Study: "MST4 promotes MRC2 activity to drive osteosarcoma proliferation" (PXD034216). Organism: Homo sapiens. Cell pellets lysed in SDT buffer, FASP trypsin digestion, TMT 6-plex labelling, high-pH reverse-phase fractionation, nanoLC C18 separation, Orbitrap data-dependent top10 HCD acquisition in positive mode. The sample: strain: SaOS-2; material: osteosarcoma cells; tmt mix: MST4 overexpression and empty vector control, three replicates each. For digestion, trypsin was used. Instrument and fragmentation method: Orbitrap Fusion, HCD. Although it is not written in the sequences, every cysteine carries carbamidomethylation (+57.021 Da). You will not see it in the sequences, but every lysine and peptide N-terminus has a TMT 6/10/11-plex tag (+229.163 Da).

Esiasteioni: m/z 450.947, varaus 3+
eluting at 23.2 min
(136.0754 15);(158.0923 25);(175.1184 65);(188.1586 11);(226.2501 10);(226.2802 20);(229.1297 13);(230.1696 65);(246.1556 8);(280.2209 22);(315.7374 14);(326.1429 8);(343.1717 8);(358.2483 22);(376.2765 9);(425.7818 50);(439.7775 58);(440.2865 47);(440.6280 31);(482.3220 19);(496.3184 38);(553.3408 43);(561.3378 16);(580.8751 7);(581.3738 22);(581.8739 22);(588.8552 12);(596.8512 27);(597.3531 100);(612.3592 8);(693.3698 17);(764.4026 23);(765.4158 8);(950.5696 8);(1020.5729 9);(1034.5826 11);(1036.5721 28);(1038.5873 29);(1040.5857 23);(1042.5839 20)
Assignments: 175.1184 is y1; 246.1556 is y2; 693.3698 is y6; 764.4026 is y7; 358.2483 is b3²⁺; 439.7775 is b4²⁺; 496.3184 is b5²⁺; 553.3408 is b6²⁺; 588.8552 is b7²⁺; 158.0923 is y1-NH3; 229.1297 is y2-NH3; 343.1717 is y3-NH3; 136.0754 is imm Y; 230.1696 is intact tag
Sequence: KAGYLNAR, probability 99%
Elemental formula: C55[13C]8H105N15[15N]2O15; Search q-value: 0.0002; Source protein: DCC-interacting protein 13-alpha (APPL1, Q9UKG1); Order not shown by the fragments: none